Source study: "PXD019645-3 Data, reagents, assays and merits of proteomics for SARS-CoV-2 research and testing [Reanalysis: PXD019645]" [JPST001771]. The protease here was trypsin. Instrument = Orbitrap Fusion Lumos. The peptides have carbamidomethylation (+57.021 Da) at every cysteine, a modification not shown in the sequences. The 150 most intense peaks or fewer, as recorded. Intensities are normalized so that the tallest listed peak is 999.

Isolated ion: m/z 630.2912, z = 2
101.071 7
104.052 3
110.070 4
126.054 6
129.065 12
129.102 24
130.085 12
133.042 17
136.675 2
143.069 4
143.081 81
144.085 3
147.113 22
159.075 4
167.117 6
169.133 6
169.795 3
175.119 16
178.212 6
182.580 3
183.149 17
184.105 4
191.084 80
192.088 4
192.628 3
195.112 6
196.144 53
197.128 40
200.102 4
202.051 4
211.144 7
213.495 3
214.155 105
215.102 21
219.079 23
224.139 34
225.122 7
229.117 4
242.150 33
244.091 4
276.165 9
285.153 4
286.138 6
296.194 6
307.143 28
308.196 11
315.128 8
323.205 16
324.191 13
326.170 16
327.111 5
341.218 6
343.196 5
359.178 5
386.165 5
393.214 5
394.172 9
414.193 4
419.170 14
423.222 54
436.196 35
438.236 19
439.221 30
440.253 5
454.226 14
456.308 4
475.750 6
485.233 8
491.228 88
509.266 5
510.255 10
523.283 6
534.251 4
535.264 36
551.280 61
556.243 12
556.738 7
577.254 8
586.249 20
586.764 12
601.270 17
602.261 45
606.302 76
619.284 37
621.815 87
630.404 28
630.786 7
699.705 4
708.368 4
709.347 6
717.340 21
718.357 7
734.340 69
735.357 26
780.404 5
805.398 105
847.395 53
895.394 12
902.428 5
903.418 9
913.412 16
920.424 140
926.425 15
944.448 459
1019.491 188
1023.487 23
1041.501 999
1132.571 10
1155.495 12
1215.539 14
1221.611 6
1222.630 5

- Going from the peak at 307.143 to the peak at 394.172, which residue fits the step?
  The gap is 87.029, which matches serine (S), residue mass 87.032.

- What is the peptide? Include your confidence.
  SMPPLDQPSCK
Confidence in the match: 0.99
Could also be: -

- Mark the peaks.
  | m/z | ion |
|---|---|
| 101.071 | imm. Q |
| 104.052 | imm. M |
| 129.102 | y1-H2O |
| 130.085 | y1-NH3 |
| 133.042 | imm. C(cam) |
| 147.113 | y1 |
| 167.117 | internal-PP-CO |
| 183.149 | internal-PL-CO |
| 191.084 | a2 |
| 192.088 | a2 isotope |
| 195.112 | internal-PP |
| 211.144 | internal-PL |
| 219.079 | b2 |
| 229.117 | internal-LD |
| 244.091 | internal-DQ |
| 307.143 | y2 |
| 308.196 | internal-PPL |
| 326.170 | internal-PLD |
| 394.172 | y3 |
| 423.222 | internal-PPLD |
| 454.226 | internal-PLDQ |
| 491.228 | y4 |
| 551.280 | internal-PPLDQ |
| 601.270 | y5-H2O |
| 602.261 | y5-NH3 |
| 619.284 | y5 |
| 847.395 | y7 |
| 944.448 | y8 |
| 1023.487 | y9-H2O |
| 1041.501 | y9 |
Further peaks fit a co-eluting peptide: QIVDAQAVCTR (2+), giving y1 175.119, b2 242.150, y2 276.165, b3 341.218, y3 436.196, y4 535.264, y5 606.302, y7 805.398, y8 920.424, y9 1019.491, y10 1132.571